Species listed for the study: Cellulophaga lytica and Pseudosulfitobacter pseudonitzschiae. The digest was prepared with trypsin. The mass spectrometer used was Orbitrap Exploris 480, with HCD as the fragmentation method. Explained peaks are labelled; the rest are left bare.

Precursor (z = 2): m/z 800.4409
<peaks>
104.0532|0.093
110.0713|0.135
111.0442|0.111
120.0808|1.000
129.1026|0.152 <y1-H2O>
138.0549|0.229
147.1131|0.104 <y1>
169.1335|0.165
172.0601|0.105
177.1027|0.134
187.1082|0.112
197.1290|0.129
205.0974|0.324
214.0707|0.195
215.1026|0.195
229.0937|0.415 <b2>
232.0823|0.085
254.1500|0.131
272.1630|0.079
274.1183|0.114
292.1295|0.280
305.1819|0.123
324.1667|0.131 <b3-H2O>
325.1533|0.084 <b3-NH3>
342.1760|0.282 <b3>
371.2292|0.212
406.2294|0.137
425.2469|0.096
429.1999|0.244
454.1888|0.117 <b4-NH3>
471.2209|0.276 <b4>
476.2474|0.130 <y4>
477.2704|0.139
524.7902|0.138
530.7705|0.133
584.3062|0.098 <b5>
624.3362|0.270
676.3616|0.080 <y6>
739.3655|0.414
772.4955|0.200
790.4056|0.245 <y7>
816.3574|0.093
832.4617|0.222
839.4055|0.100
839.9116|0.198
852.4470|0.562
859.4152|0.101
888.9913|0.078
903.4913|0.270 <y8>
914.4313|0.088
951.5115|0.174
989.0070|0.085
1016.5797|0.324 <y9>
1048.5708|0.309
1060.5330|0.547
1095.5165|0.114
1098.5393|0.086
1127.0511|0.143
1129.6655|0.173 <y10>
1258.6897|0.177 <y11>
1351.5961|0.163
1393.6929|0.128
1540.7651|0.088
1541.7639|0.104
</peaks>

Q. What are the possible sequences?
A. NNLEILLNSLNTNK
Certainty: very high
Competing matches: nothing close